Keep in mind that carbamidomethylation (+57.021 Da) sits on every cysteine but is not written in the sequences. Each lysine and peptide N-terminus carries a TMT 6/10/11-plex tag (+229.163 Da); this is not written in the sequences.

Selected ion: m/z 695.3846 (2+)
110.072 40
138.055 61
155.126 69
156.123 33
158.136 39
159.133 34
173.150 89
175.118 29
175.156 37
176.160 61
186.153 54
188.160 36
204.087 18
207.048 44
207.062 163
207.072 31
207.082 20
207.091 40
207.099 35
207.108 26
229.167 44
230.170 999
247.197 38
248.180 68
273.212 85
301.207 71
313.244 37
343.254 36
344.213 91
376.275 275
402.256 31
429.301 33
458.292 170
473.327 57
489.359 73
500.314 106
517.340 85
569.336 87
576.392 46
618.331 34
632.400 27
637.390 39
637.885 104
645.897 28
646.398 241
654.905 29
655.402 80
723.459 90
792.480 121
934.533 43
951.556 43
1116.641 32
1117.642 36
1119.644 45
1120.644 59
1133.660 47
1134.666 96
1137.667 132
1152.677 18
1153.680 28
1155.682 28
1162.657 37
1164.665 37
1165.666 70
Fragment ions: 230.170 = cleaved tag; 344.213 = b1; 376.275 = y1; 489.359 = y2; 500.314 = b2; 569.336 = b3-H3PO4; 576.392 = y3; 646.398 = prec-H3PO4++; 723.459 = y4; 792.480 = y5-H3PO4
Matches:
1. NRS[Phospho]FSLK, probability 98%
Precursor mass error: -2.6 ppm; Bonds covered: 6 of 6; Precursor neutral mass: 1388.755 Da; Stretches of unproven order: none

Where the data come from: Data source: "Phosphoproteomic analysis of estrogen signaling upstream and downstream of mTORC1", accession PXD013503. This sample is of Homo sapiens origin. Data were collected on Q Exactive.